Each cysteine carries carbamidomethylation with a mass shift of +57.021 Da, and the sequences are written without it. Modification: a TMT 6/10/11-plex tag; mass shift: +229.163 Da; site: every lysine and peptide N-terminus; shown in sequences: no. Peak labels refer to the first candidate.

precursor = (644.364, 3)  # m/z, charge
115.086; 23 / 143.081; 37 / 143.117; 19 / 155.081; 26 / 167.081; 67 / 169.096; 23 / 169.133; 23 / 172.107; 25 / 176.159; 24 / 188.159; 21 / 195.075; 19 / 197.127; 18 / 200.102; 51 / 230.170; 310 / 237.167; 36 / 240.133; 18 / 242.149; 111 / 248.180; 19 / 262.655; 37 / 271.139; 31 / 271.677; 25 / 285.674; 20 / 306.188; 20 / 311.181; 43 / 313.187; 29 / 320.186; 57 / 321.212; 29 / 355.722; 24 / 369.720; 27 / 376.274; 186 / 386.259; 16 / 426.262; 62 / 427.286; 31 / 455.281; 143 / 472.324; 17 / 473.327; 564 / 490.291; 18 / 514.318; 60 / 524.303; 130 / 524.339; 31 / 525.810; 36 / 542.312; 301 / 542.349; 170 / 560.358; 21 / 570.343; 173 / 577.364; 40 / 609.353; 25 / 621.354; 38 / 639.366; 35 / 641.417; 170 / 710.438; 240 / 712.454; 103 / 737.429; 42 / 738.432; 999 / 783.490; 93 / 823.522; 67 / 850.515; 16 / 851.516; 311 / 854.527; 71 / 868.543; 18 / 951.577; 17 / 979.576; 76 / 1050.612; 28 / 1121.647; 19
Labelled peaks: [(376.274, "y1"), (473.327, "y2"), (237.167, "y2^2+"), (455.281, "b2"), (542.312, "b3"), (639.366, "b4"), (738.432, "b5"), (851.516, "b6"), (979.576, "b7"), (1050.612, "b8"), (1121.647, "b9"), (542.349, "y3-98"), (271.677, "y3-98^2+"), (641.417, "y4-98"), (321.212, "y4-98^2+"), (712.454, "y5-98"), (783.490, "y6-98"), (854.527, "y7-98"), (524.303, "b3-18"), (621.354, "b4-18"), (427.286, "a2"), (514.318, "a3"), (710.438, "a5"), (823.522, "a6"), (951.577, "a7"), (115.086, "internal-AA-28"), (143.081, "internal-AA"), (169.133, "internal-PV-28"), (172.107, "internal-QA-28"), (197.127, "internal-PV"), (200.102, "internal-QA"), (242.149, "internal-IQ"), (271.139, "internal-QAA"), (313.187, "internal-IQA"), (230.170, "tag ion")]
Match: PQSPVIQAAAVS(ph)PK (99%)
Mods: phosphorylation on S12 | Formula: C78[13C]8H146N19[15N]2O26P | Calculated monoisotopic mass: 1930.0695 Da | Intensity explained: 82% | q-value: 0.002 | Protein match: Brefeldin A-inhibited guanine nucleotide-exchange protein 2 (ARFGEF2, Q9Y6D5) | Stretches of unproven order: P1-Q2, A10-S12

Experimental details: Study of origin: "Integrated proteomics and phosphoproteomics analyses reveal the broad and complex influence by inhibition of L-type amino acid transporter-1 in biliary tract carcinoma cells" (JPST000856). The sample was taken from Homo sapiens. Recorded for this sample: strain: KKU-213; material: biliary tract cancer cells; extract: IMAC phosphopeptide enrichment. Digest: trypsin. Recorded on Q Exactive.